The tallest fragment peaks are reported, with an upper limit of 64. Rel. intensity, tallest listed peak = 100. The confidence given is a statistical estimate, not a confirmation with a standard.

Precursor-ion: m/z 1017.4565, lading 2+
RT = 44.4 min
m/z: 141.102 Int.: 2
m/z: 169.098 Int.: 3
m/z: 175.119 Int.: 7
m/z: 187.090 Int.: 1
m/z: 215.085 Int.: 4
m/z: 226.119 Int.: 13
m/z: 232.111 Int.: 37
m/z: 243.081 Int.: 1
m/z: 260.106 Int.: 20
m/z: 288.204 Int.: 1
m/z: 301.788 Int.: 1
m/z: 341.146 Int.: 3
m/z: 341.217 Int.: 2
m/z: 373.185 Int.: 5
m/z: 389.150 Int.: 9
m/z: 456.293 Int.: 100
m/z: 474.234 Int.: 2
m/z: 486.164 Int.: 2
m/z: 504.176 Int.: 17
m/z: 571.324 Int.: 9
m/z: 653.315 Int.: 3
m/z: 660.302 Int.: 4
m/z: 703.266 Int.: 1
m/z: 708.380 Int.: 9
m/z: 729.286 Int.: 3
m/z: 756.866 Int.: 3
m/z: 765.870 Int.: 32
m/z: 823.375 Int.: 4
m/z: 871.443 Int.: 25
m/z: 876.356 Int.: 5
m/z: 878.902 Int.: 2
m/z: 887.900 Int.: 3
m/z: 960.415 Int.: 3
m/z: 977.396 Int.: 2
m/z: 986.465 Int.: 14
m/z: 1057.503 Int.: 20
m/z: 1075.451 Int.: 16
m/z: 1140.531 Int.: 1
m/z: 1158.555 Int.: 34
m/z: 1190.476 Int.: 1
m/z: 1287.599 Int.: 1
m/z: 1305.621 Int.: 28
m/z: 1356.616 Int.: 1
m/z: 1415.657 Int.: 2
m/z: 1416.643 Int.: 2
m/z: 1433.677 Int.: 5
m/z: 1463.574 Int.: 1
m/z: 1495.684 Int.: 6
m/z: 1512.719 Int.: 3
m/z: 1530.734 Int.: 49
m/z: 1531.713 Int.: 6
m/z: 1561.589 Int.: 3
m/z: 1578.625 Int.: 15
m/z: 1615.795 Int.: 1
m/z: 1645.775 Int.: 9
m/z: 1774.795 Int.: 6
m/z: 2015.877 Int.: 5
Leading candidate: C(+57.02)VEDPQFTADYHDPALR (prob. 99%)
Chemical formula: C88H128N24O30S; Calculated mass: 2032.8949 Da; Mass error: +1.7 ppm; Explained intensity: 91%; Bonds covered: 14 of 16; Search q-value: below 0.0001; Protein match: 2-methylcitrate dehydratase (SMACR_01359, A0A8S8ZW27); Species: Sordaria macrospora; Measured neutral mass: 2032.898 Da
What each peak is: 141.10 (internal PA-CO); 169.10 (internal PA); 175.12 (y1+); 226.12 (internal PQ); 232.11 (a2+); 260.11 (b2+); 288.20 (y2+); 341.15 (internal DPQ); 373.19 (internal PQF); 389.15 (b3+); 456.29 (y4+); 474.23 (internal PQFT); 486.16 (b4-H2O+); 504.18 (b4+); 571.32 (y5+); 653.32 (y11++); 660.30 (internal PQFTAD); 708.38 (y6+); 729.29 (b6+); 756.87 (y13-H2O++); 765.87 (y13++); 823.38 (y14++); 871.44 (y7+); 876.36 (b7+); 878.90 (y15-H2O++); 887.90 (y15++); 977.40 (b8+); 986.47 (y8+); 1057.50 (y9+); 1140.53 (y10-H2O+); 1158.56 (y10+); 1287.60 (y11-H2O+); 1305.62 (y11+); 1415.66 (y12-H2O+); 1416.64 (y12-NH3+); 1433.68 (y12+); 1463.57 (b12+); 1512.72 (y13-H2O+); 1530.73 (y13+); 1561.59 (b13-NH3+); 1578.63 (b13+); 1645.78 (y14+); 1774.80 (y15+)

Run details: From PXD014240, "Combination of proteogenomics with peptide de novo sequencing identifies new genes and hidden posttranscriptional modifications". The origin of the sample is Sordaria macrospora. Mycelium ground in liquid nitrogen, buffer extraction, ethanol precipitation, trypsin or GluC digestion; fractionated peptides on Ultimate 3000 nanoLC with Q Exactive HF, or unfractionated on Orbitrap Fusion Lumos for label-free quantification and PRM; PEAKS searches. Conditions of this sample: strain: R19027 (wild type); genotype: wild type; genome: PRJNA391581; material: mycelium; time: 7 days; medium: BMM liquid medium; method: trypsin digestion, pH 8. Digestion was done with trypsin.